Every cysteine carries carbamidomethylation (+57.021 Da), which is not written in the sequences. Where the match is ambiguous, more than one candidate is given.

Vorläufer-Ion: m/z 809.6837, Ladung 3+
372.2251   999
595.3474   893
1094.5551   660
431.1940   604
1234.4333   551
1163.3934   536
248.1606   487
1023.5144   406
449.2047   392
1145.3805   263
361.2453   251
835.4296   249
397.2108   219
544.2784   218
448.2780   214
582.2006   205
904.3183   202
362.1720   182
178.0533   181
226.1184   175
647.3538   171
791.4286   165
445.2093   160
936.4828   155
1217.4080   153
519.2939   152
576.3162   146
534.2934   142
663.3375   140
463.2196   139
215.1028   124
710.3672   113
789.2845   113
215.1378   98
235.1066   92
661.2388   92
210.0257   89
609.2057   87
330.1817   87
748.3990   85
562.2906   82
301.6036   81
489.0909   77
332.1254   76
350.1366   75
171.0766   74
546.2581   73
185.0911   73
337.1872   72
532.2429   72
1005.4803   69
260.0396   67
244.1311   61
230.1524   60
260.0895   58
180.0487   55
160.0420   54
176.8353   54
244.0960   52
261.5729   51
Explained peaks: {"b2": 185.09, "internal-PQ": 226.12, "internal-QD": 244.10, "internal-DSG": 260.09, "y3": 372.23, "y4": 519.29, "y5": 576.32, "y6": 647.35, "y7": 748.40, "b7": 789.28, "y8": 835.43, "b8": 904.32, "y9": 936.48, "y10": 1023.51, "y11": 1094.56, "b11-H2O": 1145.38, "b11": 1163.39, "b12-NH3": 1217.41, "b12": 1234.43}
Ranked matches: {"SPS(+27.99)CSNQDSGDAVASTSTAGFPQK": "35%", "SPSCS(+27.99)NQDSGDAVASTSTAGFPQK": "35%", "S(+27.99)PSCSNQDSGDAVASTSTAGFPQK": "10%"}
Source protein: Melanoma-associated antigen B4 (Mageb4, A2A9R3); Residues: 38-61; Organism: Mus musculus

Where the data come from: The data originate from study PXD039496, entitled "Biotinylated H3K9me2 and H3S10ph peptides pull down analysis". This one is from Mus musculus. Conditions of this sample: strain: EGFP-SSC cell line; material: spermatogonial stem cell lysate; treatment: H3K9me2 peptide bait; time: 48 h differentiation co-culture; extract: biotin-streptavidin peptide pull-down, on-bead digest. The proteins had been digested by trypsin. Instrument: Orbitrap Fusion Lumos. Where isotope peaks gave a fragment's charge, it was converted to its singly charged m/z.